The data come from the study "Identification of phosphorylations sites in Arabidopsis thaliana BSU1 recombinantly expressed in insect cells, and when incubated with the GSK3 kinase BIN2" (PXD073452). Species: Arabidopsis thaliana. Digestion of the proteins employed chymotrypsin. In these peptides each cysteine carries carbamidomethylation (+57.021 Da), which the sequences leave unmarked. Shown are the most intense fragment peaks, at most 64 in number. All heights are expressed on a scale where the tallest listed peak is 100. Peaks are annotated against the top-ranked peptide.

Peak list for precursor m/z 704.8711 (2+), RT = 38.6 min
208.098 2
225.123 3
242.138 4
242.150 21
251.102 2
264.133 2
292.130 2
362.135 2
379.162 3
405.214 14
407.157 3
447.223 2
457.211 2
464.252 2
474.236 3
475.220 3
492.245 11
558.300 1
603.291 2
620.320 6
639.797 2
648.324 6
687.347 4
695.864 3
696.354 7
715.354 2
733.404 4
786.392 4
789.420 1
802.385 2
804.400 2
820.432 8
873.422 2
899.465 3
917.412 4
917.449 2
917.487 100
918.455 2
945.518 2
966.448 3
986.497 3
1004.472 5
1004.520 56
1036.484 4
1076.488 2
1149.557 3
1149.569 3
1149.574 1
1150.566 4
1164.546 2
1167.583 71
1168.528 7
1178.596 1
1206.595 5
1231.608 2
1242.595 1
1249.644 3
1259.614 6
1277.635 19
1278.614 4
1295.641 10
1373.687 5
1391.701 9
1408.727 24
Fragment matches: 225.123: b(2)-NH3+ | 242.150: b(2)+ | 251.102: internal YS | 264.133: internal QY-CO | 292.130: internal QY | 379.162: internal QYS | 405.214: b(3)+ | 464.252: b(8)-H2O++ | 474.236: b(4)-H2O+ | 475.220: b(4)-NH3+ | 492.245: b(4)+ | 603.291: y(5)-NH3+ | 620.320: y(5)+ | 648.324: y(11)++ | 695.864: prec-H2O++ | 696.354: prec-NH3++ | 715.354: internal PSLRCT | 733.404: y(6)+ | 789.420: b(7)+ | 820.432: y(7)+ | 917.487: y(8)+ | 945.518: b(8)+ | 1004.520: y(9)+ | 1149.574: y(10)-H2O+ | 1150.566: y(10)-NH3+ | 1167.583: y(10)+ | 1178.596: a(10)+ | 1206.595: b(10)+ | 1249.644: a(11)+ | 1259.614: b(11)-H2O+ | 1277.635: b(11)+ | 1278.614: y(11)-NH3+ | 1295.641: y(11)+ | 1408.727: prec+
Call: LQYSPSLRCTAL
Confidence: very strong
Modifications: only the fixed ones | Elemental formula: C61H101N17O19S | Monoisotopic mass: 1407.7180 Da | Cleavages seen: 10 of 11 | Residues whose order the peaks leave open: C9-T10